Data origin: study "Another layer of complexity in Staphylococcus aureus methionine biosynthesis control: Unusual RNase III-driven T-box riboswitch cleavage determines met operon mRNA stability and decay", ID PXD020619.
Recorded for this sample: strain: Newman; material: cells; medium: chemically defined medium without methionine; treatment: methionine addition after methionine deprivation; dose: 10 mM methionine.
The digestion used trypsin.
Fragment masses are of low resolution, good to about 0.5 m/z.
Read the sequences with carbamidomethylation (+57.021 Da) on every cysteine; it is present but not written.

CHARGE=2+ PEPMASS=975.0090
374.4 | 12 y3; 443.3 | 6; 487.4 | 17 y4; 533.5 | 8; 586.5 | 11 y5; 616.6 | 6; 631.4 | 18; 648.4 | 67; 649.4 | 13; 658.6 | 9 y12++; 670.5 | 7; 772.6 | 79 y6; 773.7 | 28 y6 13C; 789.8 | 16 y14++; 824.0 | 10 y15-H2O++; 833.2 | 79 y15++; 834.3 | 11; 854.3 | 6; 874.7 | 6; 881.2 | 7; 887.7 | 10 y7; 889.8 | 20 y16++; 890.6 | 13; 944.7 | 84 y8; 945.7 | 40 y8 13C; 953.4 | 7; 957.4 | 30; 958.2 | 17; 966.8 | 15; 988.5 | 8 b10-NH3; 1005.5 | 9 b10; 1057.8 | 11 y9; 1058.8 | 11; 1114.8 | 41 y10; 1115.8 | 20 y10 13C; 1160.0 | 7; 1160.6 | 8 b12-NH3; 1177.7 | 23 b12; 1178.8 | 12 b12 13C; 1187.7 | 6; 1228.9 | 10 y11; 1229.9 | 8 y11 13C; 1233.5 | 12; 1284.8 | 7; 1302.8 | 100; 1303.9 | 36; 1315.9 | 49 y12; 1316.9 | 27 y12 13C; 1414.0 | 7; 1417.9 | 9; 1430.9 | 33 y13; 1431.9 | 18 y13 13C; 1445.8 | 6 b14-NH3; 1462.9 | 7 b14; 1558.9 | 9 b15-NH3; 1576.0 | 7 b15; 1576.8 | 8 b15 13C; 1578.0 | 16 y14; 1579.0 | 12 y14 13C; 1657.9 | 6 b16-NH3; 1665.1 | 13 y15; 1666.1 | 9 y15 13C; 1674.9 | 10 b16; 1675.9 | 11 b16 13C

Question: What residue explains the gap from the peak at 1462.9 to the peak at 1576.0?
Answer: That is a gap of 113.1, so it matches leucine or isoleucine (L/I) (residue mass 113.1).

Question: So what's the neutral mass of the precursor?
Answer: From (m/z − 1.00728) × 2 we get 1948.003 Da.

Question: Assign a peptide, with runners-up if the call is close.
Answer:
#1 GNISFDSNGIGDWVIVKK - 0.99